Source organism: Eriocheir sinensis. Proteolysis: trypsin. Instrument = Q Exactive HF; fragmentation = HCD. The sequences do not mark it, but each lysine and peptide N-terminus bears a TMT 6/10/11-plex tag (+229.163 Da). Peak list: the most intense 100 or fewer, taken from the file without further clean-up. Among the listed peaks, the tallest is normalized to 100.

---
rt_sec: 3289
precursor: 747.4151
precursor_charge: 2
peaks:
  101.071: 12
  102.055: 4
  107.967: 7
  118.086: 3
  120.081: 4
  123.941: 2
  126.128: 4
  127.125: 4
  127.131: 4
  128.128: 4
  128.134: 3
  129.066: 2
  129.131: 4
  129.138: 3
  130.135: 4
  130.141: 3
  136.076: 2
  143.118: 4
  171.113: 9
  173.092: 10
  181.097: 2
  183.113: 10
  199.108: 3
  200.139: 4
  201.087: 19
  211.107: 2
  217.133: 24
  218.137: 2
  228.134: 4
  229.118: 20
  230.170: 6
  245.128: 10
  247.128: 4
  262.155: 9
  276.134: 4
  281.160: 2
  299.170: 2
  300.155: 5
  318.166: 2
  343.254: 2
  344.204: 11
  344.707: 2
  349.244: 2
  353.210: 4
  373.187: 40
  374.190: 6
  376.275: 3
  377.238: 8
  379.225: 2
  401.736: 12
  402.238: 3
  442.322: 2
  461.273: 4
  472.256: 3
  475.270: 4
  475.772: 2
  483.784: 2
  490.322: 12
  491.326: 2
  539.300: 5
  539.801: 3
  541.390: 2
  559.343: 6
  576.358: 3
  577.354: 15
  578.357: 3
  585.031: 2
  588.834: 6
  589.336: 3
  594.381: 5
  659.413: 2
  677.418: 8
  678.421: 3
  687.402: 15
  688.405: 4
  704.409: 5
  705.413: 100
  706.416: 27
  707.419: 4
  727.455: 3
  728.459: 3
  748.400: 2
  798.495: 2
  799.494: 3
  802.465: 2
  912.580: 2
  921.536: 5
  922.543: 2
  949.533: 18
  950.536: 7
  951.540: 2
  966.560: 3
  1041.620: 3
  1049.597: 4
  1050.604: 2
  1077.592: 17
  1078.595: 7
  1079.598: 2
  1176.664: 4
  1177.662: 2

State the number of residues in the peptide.
Residues: 11.

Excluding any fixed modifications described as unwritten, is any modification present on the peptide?
Modifications to report: none.

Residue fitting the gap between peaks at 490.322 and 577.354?
The spacing of 87.032 matches serine (S), whose residue mass is 87.032.

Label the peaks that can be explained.
101.071 Q immonium | 102.055 E immonium | 118.086 y1 | 120.081 F immonium | 126.128 tag reporter | 127.125 tag reporter | 127.131 tag reporter | 128.128 tag reporter | 128.134 tag reporter | 129.131 tag reporter | 129.138 tag reporter | 130.135 tag reporter | 130.141 tag reporter | 143.118 internal VA-28 | 171.113 internal VA | 173.092 internal AE-28 | 200.139 internal QV-28 | 201.087 internal AE | 217.133 internal PF-28 | 218.137 internal PF-28 isotope | 228.134 internal QV | 229.118 y2-18 | 230.170 cleaved tag | 245.128 internal PF | 247.128 y2 | 276.134 internal FQ | 299.170 internal QVA | 300.155 y3-18 | 318.166 y3 | 349.244 a1 | 373.187 internal QPF | 374.190 internal QPF isotope | 377.238 b1 | 472.256 internal PFQV | 490.322 b2 | 491.326 b2 isotope | 559.343 b3-18 | 577.354 b3 | 578.357 b3 isotope | 677.418 a4 | 678.421 a4 isotope | 687.402 b4-18 | 688.405 b4-18 isotope | 705.413 b4 | 706.416 b4 isotope | 707.419 b4 2nd isotope | 802.465 b5 | 921.536 a6 | 922.543 a6 isotope | 949.533 b6 | 950.536 b6 isotope | 951.540 b6 2nd isotope | 1049.597 a7 | 1050.604 a7 isotope | 1077.592 b7 | 1078.595 b7 isotope | 1079.598 b7 2nd isotope | 1176.664 b8 | 1177.662 b8 isotope

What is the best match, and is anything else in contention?
FLSQPFQVAEV
Estimated probability: 99%
Also possible: none

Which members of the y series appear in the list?
y1, y2 and y3.

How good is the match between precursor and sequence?
+1.9 ppm, based on a calculated m/z of 747.4137.

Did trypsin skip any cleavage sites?
Missed sites: 0.

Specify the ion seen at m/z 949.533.
The annotation at m/z 949.533 is b6, which stands for the first 6 residues (FLSQPF), charge 1+.